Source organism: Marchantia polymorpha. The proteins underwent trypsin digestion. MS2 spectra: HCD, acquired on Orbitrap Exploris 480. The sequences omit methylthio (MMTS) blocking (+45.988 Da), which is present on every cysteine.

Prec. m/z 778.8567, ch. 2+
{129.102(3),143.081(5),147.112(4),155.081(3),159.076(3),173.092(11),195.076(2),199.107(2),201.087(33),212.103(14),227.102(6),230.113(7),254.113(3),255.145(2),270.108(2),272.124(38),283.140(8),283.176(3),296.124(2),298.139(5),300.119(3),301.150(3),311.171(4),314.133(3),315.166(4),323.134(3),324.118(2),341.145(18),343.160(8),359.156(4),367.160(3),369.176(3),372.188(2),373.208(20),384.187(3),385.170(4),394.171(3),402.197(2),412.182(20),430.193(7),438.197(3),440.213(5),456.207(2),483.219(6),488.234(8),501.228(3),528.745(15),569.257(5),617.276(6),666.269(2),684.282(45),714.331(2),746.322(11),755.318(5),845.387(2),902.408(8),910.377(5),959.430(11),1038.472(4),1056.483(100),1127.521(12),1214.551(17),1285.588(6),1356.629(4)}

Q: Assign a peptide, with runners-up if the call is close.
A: AEAASAPGGVEEDPEK - very high

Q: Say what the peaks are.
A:
- 147.112: y1
- 373.208: y3
- 488.234: y4
- 617.276: y5
- 746.322: y6
- 845.387: y7
- 902.408: y8
- 959.430: y9
- 1056.483: y10
- 528.745: y10 2+
- 1127.521: y11
- 1214.551: y12
- 1285.588: y13
- 1356.629: y14
- 201.087: b2
- 272.124: b3
- 343.160: b4
- 430.193: b5
- 501.228: b6
- 129.102: y1-H2O
- 1038.472: y10-H2O
- 254.113: b3-H2O
- 412.182: b5-H2O
- 483.219: b6-H2O
- 173.092: a2
- 315.166: a4
- 402.197: a5
- 143.081: internal AA
- 155.081: internal PG
- 159.076: internal AS
- 199.107: internal PE-CO
- 212.103: internal PGG
- 227.102: internal PE
- 230.113: internal AAS
- 283.140: internal APGG
- 301.150: internal AASA
- 311.171: internal PGGV
- 359.156: internal EAAS
- 440.213: internal PGGVE
- 569.257: internal PGGVEE